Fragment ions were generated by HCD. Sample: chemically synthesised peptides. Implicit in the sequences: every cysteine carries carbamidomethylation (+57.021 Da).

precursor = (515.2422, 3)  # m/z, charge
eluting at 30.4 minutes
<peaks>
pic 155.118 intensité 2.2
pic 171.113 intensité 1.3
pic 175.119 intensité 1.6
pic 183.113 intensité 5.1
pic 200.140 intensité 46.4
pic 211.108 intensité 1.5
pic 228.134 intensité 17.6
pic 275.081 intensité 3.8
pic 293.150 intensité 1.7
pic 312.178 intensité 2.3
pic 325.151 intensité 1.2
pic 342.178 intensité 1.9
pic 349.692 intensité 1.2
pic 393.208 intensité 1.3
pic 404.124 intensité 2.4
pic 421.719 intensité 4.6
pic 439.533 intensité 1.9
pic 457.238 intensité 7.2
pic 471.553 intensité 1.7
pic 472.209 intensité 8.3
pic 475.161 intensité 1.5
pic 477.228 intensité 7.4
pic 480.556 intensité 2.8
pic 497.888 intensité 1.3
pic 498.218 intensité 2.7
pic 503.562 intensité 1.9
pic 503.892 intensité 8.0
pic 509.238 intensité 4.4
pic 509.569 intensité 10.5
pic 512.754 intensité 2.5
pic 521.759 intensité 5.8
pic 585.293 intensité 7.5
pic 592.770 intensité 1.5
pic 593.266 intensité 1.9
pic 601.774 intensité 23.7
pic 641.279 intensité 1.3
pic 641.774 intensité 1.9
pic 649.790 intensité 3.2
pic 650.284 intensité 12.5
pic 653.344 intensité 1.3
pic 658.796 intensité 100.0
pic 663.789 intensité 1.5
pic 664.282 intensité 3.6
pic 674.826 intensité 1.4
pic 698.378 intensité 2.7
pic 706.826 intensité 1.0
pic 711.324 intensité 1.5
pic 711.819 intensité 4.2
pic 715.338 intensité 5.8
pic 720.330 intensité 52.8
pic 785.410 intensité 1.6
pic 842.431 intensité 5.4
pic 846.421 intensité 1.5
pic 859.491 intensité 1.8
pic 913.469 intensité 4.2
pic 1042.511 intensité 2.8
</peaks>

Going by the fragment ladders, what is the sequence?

The precursor ion (m/z 515.2422, charge 3+) has a neutral mass of 1542.705 Da.

From the C-terminus, the y series, with water plus one proton (19.018) as its origin:
y1 175.119: +156.101 = R
y2 312.178: +137.059 = H
y3 472.209: +160.031 = C(+57.02)
y4 585.293: +113.084 = L/I
y5 698.378: +113.085 = L/I
y6 785.410: +87.032 = S
y7 842.431: +57.021 = G
y8 913.469: +71.038 = A
y9 1042.511: +129.042 = E
From the last y ion to the intact peptide (MH+): 501.20 = a gap (residues unknown)

With a proton (1.007) as the starting point, the b ladder from the N-terminus reads:
b2 228.134: +227.127 = a gap consistent with A + R, or L/I + N, or Q + V
b3 342.178: +114.044 = N

Joining the ladders at b 342.178 and y 1042.511: 160.03 = C(+57.02)

Sequence with mass gaps: [gap 227.127]NCEAGSLLCHR. L stands for leucine or isoleucine, which have the same mass.

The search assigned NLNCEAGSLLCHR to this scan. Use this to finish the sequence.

227.127 Da is NL, whose residues add up to 227.127.
Total: 1542.703 Da calculated, 1542.705 Da from the precursor.

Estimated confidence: 99%
Matched peaks: y1 175.12 | a2 200.14 | b2-NH3 211.11 | b2 228.13 | NC internal 275.08 | y4++ 293.15 | y2 312.18 | b3-NH3 325.15 | b3 342.18 | y5++ 349.69 | y6++ 393.21 | NCE internal 404.12 | y7++ 421.72 | y11+++ 439.53 | y8++ 457.24 | y3 472.21 | NCEA internal 475.16 | y12+++ 477.23 | precursor-H2O+++ 509.24 | precursor-NH3+++ 509.57 | y9-H2O++ 512.75 | y9++ 521.76 | y4 585.29 | y10-H2O++ 592.77 | y10-NH3++ 593.27 | y10++ 601.77 | y11-H2O++ 649.79 | y11-NH3++ 650.28 | y11++ 658.80 | y5 698.38 | y12-NH3++ 706.83 | y12++ 715.34 | y6 785.41 | y7 842.43 | y8 913.47 | y9 1042.51